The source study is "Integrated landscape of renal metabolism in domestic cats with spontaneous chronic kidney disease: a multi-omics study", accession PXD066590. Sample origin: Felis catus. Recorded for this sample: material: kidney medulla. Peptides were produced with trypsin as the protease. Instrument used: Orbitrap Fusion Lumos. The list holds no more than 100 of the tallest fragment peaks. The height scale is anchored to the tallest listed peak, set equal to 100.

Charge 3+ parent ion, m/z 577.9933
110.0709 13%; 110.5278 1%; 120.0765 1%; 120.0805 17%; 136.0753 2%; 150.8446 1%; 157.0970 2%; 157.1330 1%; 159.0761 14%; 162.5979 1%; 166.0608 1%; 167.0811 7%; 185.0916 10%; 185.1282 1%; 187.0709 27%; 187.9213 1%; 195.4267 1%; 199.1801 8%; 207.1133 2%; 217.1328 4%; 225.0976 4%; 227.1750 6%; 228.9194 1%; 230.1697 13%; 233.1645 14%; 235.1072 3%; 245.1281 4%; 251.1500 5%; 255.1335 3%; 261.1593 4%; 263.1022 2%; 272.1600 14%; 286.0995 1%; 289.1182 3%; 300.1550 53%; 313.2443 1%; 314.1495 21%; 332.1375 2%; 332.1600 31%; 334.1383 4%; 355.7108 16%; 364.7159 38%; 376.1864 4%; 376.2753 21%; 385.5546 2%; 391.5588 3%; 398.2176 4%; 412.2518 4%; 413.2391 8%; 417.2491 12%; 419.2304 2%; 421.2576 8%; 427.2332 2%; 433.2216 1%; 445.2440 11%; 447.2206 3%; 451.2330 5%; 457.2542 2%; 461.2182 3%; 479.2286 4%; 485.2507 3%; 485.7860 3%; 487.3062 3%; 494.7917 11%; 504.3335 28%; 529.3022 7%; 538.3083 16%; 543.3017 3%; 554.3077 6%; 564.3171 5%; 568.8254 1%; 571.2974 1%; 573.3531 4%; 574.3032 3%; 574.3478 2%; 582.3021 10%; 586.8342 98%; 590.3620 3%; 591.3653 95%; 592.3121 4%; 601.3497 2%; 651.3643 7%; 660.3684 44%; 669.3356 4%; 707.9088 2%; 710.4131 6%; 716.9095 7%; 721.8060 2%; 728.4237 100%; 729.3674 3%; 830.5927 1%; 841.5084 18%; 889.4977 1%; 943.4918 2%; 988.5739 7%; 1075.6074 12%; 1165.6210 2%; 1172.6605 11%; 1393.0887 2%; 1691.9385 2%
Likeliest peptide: DAILFPSFIHSQK[TMT6plex]
Certainty: moderate
Not ruled out: DALLFPSFIHSQK[TMT6plex], very low
Precursor neutral mass: 1730.958 Da
Identified fragments (top candidate): 728.42 (y4+) | 586.83 (y8++) | 591.37 (y3+) | 300.16 (b3+) | 660.37 (y9++) | 364.72 (y4++) | 332.16 (internal-FPS) | 504.33 (y2+) | 187.07 (b2+) | 314.15 (internal-FPS-H2O) | 376.28 (y1+) | 841.51 (y5+) | 120.08 (imm(F)) | 355.71 (y4-H2O++) | 538.31 (y7++) | 272.16 (a3+) | 233.16 (internal-LF-CO) | 159.08 (a2+) | 110.07 (imm(H)) | 230.17 (cleaved tag) | 1075.61 (y7+) | 494.79 (y6++) | 445.24 (internal-LFPS) | 1172.66 (y8+) | 582.30 (internal-PSFIH) | 185.09 (internal-PS) | 413.24 (b4+) | 199.18 (internal-IL-CO) | 421.26 (y5++) | 716.91 (y10++) | 529.30 (y7-H2O++) | 651.36 (y9-H2O++) | 167.08 (internal-PS-H2O) | 988.57 (y6+) | 710.41 (y4-H2O+) | 227.18 (internal-IL) | 251.15 (internal-IH) | 261.16 (internal-LF) | 479.23 (internal-FPSF) | 217.13 (internal-FP-CO) | 245.13 (internal-FP) | 669.34 (internal-PSFIHS) | 225.10 (internal-HS) | 412.25 (y5-H2O++) | 573.35 (y3-H2O+) | 398.22 (internal-FIH) | 487.31 (y2-NH3+) | 485.79 (y6-H2O++) | 485.25 (internal-SFIH) | 235.11 (internal-SF) | 157.10 (internal-PS-CO) | 207.11 (internal-SF-CO) | 707.91 (y10-H2O++) | 185.13 (internal-AI) | 157.13 (internal-AI-CO)